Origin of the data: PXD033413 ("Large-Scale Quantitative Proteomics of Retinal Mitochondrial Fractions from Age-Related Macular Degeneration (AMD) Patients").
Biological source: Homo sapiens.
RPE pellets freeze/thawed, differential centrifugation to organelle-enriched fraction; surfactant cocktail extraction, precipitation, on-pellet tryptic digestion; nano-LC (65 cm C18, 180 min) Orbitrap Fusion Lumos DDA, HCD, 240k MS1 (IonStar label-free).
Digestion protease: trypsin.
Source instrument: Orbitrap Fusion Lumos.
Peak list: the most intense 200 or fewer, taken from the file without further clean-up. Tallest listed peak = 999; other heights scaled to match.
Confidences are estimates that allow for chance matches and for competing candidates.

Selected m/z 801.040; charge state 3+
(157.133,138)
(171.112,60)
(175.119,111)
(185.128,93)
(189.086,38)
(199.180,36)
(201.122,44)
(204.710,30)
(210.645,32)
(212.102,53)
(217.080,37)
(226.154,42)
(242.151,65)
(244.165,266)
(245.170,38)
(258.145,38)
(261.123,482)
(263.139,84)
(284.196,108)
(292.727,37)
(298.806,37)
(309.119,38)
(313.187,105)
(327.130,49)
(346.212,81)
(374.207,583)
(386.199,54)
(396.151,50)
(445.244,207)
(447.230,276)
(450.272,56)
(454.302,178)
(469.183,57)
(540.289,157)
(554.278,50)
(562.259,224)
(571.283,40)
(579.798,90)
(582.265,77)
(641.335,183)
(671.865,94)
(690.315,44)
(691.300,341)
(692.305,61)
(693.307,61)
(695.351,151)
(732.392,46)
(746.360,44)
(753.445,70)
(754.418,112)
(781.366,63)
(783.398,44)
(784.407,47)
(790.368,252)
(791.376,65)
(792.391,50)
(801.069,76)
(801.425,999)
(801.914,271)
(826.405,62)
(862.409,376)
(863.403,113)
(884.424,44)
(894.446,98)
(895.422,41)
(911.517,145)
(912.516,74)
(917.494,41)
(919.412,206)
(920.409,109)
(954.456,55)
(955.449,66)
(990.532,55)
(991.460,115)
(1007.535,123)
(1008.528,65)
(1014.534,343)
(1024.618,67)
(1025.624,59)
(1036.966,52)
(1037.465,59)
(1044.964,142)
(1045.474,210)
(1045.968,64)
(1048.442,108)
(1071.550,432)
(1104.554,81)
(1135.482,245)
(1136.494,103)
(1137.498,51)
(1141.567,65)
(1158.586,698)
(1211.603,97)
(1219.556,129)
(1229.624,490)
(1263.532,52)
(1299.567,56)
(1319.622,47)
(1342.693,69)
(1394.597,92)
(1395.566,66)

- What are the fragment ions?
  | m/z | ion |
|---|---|
| 175.119 | y1 |
| 447.230 | y5 |
| 562.259 | y6 |
| 691.300 | y7 |
| 790.368 | y8 |
| 919.412 | y9 |
| 1048.442 | y10 |
| 1135.482 | y11 |
| 1263.532 | y12 |
| 1394.597 | y13 |
| 1044.964 | y19++ |
| 185.128 | b2 |
| 313.187 | b3 |
| 781.366 | b7 |
| 894.446 | b8 |
| 1007.535 | b9 |
| 157.133 | a2 |
| 469.183 | internal-PPC[Carbamidomethyl]N |
| 695.351 | internal-PPC[Carbamidomethyl]NLL |
| 692.305 | y7 13C |
| 791.376 | y8 13C |
| 920.409 | y9 13C |
| 1045.474 | y19++ 13C |
| 1045.968 | y19++ 13C2 |
| 1136.494 | y11 13C |
| 1137.498 | y11 13C2 |

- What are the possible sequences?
    ALQPPC[Carbamidomethyl]NLLMQSEEVEDSGGAR, probability 99%

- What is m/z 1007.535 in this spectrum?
  Ion b9 is the peak at m/z 1007.535: the first 9 residues (ALQPPCNLL), charge 1+.

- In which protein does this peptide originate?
  Long-chain-fatty-acid--CoA ligase 6 (ACSL6, Q9UKU0), residues 50 to 71.

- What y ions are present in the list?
  y1, y5, y6, y7, y8, y9, y10, y11, y12, y13 and y19.